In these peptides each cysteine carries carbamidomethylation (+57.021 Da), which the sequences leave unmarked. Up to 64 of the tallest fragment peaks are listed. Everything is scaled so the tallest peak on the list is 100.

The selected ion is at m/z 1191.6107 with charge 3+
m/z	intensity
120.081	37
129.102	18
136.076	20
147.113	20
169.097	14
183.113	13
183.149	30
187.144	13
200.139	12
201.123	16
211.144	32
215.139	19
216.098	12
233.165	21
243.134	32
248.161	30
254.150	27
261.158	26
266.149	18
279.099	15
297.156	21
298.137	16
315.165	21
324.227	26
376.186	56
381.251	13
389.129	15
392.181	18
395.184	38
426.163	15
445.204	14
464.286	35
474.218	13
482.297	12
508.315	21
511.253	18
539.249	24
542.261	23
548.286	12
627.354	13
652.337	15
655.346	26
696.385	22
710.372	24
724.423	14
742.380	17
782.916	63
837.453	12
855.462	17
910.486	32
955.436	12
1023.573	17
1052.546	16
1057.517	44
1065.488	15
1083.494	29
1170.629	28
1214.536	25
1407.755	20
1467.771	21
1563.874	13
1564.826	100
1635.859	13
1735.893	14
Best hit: LFDYLSDTGAMPLLGTIEAPPAEFLSLSDLFTK
ID confidence: high
Modifications: none
Formula: C166H254N34O51S
Share of listed intensity explained: 71%
Backbone bonds with an ion: 17 of 32
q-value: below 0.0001
Order not shown by the fragments: L1-F2, S6-T8, G9-A10, P12-E18, P21-E23, S26-L27, S28-D29, L30-F31
Identified fragments:
120.081	37	F immonium
129.102	18	y1-H2O
136.076	20	Y immonium
147.113	20	y1
169.097	14	internal AP
183.113	13	internal LS-H2O
183.149	30	internal PL-CO
187.144	13	internal TI-CO
200.139	12	?
201.123	16	internal LS
211.144	32	internal PL
215.139	19	internal TI
216.098	12	?
233.165	21	a2
243.134	32	internal IE
248.161	30	y2
254.150	27	?
261.158	26	b2
266.149	18	internal APP
279.099	15	internal DY
297.156	21	?
298.137	16	internal EAP
315.165	21	?
324.227	26	internal PLL
376.186	56	b3
381.251	13	internal PLLG
389.129	15	?
392.181	18	internal DYL
395.184	38	?
426.163	15	internal FDY
445.204	14	?
464.286	35	?
474.218	13	?
482.297	12	internal PLLGT
508.315	21	y4
511.253	18	a4
539.249	24	b4
542.261	23	internal PPAEF
548.286	12	?
627.354	13	?
652.337	15	b5
655.346	26	internal PPAEFL
696.385	22	?
710.372	24	y6
724.423	14	?
742.380	17	?
782.916	63	y14++
837.453	12	?
855.462	17	?
910.486	32	y8
955.436	12	b8
1023.573	17	y9
1052.546	16	?
1057.517	44	?
1065.488	15	b10-H2O
1083.494	29	b10
1170.629	28	y10
1214.536	25	b11
1407.755	20	?
1467.771	21	y13
1563.874	13	?
1564.826	100	y14
1635.859	13	y15
1735.893	14	?
Further peaks fit a co-eluting peptide: SGEDIFGDGVLEILQDGFGFLR [z=2] - b4 389.129, y6 696.385, y9 1052.546, y12 1407.755, y16 1735.893

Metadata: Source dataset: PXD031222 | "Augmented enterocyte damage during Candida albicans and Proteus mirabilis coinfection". Organisms in this study: Candida albicans and Proteus mirabilis HI4320. Sample conditions: strain: HI4320; medium: KBM cell culture medium; treatment: none (unconditioned medium); time: 5 h. The sample was digested using trypsin. For these measurements the instrument was Q Exactive HF.